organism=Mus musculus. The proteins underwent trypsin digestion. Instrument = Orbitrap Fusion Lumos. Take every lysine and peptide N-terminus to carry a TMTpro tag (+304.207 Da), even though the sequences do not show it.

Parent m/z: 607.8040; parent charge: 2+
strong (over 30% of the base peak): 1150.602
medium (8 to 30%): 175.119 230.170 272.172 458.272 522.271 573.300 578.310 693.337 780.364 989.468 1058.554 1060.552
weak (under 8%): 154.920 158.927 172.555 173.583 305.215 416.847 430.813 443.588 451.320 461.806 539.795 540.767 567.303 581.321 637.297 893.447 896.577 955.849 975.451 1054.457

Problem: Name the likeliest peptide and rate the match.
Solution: GTN(+0.98)DSLM(+15.99)R
Probability correct: 98%

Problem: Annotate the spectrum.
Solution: [(175.119, "y1"), (522.271, "y4"), (637.297, "y5"), (578.310, "b3"), (693.337, "b4"), (780.364, "b5"), (893.447, "b6"), (458.272, "y4-CH4SO"), (573.300, "y5-CH4SO"), (305.215, "cleaved tag")]

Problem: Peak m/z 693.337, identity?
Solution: The m/z 693.337 peak is b4, meaning the first 4 residues (GTND), charge 1+.